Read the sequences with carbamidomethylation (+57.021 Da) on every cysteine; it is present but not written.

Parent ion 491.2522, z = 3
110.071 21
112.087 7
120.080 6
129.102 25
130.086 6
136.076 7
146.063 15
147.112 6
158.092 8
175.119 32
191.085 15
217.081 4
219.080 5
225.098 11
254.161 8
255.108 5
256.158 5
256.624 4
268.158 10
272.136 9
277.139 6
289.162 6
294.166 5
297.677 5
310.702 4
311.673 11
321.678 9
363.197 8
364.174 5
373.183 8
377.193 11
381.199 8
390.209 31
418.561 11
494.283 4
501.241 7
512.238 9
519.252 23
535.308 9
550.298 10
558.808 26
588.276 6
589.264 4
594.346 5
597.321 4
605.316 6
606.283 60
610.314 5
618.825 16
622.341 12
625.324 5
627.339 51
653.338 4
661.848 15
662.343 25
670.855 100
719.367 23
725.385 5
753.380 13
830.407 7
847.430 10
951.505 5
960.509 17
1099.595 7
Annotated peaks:
y1 +R	175.119
y2 +N	289.162
y3 +T	390.209
y4 +E	519.252
y5 +S	606.283
y6 +L	719.367
y7 +Q	847.430
y8 +L	960.509
y9++ +R	558.808
y10++ +H	627.339
y10+++	418.561
y11++ +S	670.855
b2 +MS	219.080
b4 +HR	512.238
b4++	256.624
b5 +L	625.324
b6 +Q	753.380
b6++	377.193
y1-NH3	158.092
y2-NH3	272.136
y3-NH3	373.183
y4-H2O	501.241
y5-H2O	588.276
y7-NH3	830.407
y9-NH3++	550.298
y10-NH3++	618.825
y11-H2O++	661.848
y11-NH3++	662.343
a2	191.085
a6	725.385
internal-SE	217.081
internal-SH	225.098
internal-HR	294.166
internal-SHR	381.199
internal-SHRL	494.283
internal-HRLQ	535.308
imm. H	110.071
imm. R-NH3	112.087
Peptide candidates:
1. MSHRLQLSETNR [0.99]
Modified residues: none
Molecular formula: C59H102N22O20S
Error: -0.9 ppm
Cleavages seen: 11 of 11
Precursor neutral mass: 1470.735 Da
Order not fixed by the main ion series: none

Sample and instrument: The sample: run type: standard. MS/MS fragmentation: HCD. No biological sample was used; the peptides were synthesised.